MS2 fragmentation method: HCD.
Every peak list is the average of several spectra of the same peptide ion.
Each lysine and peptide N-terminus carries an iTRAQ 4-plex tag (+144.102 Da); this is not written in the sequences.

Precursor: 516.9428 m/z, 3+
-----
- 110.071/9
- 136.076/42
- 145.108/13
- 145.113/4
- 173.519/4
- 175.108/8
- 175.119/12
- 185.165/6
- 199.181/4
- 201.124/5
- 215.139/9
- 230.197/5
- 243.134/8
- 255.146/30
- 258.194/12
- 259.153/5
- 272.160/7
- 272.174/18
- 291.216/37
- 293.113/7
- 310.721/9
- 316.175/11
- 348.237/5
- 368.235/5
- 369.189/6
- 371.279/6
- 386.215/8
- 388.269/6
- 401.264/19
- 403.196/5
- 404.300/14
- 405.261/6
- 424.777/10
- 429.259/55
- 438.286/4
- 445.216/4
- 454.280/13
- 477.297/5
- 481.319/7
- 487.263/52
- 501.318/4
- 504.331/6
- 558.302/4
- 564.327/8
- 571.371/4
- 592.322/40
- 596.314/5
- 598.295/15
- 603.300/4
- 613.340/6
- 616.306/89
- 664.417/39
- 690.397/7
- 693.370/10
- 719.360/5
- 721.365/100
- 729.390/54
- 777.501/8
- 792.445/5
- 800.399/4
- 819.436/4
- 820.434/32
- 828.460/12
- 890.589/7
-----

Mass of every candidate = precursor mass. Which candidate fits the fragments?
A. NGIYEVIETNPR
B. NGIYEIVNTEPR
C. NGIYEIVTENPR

NGIYEVIETNPR (A). Series b and y, matched ions: 13 for A, 9 for B and 10 for C.

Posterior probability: 99%
Fragment matches:
ion	m/z
y1	175.119
y2	272.174
y3	386.215
y4	487.263
y5	616.306
y6	729.390
y7	828.460
b1	259.153
b2	316.175
b3	429.259
b4	592.322
b5	721.365
b6	820.434
y2-17	255.146
y3-17	369.189
y5-18	598.295
a3	401.264
a4	564.327
a5	693.370
a6	792.445
int(IE-28)	215.139
int(IE)	243.134
int(YE)	293.113
immonium Y	136.076
cleaved tag	145.108